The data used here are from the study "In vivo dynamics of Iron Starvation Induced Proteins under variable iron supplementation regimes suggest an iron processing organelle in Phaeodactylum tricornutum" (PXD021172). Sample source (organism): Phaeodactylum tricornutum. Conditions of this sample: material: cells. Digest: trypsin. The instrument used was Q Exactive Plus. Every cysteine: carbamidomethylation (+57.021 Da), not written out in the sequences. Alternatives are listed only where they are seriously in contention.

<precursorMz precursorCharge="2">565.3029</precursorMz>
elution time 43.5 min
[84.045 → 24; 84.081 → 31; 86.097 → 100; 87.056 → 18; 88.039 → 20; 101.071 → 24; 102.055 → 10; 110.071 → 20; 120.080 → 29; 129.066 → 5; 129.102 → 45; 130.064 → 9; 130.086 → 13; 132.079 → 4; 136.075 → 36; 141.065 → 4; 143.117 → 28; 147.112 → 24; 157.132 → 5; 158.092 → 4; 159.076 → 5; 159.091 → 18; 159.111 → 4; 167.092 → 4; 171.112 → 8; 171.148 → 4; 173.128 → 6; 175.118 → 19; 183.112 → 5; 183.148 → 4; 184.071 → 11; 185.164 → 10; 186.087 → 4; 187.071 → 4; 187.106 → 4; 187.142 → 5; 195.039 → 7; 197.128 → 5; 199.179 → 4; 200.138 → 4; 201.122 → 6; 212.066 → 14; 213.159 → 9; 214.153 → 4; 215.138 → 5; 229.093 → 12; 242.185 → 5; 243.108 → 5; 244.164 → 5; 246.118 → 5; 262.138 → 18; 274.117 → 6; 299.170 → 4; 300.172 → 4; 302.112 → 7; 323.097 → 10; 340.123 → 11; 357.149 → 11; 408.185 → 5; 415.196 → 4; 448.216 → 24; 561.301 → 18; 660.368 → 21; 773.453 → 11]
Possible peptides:
1. NNQIVLWDK [0.99]
Modifications: none
Formula: C51H80N14O15
Mass error: -1.3 ppm
Explained intensity: 57%
Bonds covered: 7 of 8
Protein: Signal peptidase complex subunit 3 (PHATR_18533, B5Y4T0)
Position in protein: 96-104
Organism: Phaeodactylum tricornutum
Order not shown by the fragments: none
Ion assignments: 147.112 is y1; 262.138 is y2; 448.216 is y3; 561.301 is y4; 660.368 is y5; 773.453 is y6; 229.093 is b2; 357.149 is b3; 129.102 is y1-H2O; 130.086 is y1-NH3; 212.066 is b2-NH3; 340.123 is b3-NH3; 87.056 is a1; 415.196 is internal LWD; 84.045 is Q-NH3 immonium; 84.081 is K-NH3 immonium; 86.097 is L/I immonium; 88.039 is D immonium; 101.071 is Q immonium; 159.091 is W immonium